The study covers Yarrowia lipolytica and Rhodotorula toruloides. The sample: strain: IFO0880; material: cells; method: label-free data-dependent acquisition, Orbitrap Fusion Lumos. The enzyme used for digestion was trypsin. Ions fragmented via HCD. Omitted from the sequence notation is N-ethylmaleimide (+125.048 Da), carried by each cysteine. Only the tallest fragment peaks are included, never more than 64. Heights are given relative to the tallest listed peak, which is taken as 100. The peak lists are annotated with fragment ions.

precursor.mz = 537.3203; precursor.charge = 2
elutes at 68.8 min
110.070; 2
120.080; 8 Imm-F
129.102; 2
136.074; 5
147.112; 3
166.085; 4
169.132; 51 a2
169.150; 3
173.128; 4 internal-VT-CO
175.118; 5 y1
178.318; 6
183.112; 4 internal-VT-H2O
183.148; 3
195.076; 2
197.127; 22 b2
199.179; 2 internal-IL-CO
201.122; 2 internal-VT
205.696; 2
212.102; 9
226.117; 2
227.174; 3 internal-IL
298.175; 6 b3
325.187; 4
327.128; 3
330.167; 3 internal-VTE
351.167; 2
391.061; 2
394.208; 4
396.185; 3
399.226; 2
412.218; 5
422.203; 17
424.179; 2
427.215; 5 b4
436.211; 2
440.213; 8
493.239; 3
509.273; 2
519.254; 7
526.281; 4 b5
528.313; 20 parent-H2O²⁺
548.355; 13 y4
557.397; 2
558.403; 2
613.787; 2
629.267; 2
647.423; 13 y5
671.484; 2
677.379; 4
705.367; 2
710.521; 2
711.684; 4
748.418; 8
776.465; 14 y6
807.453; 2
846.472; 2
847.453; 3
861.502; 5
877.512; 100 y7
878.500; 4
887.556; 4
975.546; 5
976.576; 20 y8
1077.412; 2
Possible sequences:
* PVTEVFILR (confidence 99%)
Chemical formula: C51H84N12O13 | Calculated monoisotopic mass: 1072.6281 Da | Cleavages seen: 6 of 8 | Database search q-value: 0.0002 | Measured neutral mass: 1072.626 Da | Stretches of unproven order: F6-L8